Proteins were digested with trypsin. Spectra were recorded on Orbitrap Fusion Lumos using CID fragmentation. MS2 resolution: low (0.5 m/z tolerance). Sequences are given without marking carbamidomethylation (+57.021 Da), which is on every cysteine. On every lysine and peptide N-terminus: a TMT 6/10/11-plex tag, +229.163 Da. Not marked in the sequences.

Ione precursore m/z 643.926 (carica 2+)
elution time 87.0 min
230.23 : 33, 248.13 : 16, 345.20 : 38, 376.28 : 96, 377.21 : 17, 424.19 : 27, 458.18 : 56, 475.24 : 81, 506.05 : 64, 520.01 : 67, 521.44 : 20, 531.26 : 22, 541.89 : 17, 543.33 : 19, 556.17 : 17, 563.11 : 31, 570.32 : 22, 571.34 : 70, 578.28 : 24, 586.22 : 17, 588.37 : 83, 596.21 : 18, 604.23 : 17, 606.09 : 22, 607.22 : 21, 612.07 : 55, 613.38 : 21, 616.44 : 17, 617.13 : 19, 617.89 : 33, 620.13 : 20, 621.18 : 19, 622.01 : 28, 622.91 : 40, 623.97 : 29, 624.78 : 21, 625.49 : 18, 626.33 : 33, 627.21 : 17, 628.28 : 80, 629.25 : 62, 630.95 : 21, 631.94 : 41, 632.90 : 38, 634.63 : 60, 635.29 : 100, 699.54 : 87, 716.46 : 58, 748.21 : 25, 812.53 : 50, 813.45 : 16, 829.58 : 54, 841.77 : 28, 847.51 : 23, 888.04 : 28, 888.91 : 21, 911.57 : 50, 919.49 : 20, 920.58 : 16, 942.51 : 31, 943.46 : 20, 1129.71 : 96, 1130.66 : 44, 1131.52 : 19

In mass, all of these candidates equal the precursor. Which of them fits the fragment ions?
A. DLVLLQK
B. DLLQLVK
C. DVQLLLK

B; DLLQLVK.

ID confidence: 99%
Peak annotations:
p-18^2+	635.29
y1	376.28
y3	588.37
y2	475.24
b3	571.34
y4	716.46
b2	458.18
y5	829.58
b6	911.57
b5	812.53
b1	345.20
y6	942.51
y3-18	570.32
y6 M+1	943.46
a3	543.33
y1 M+1	377.21
b5 M+1	813.45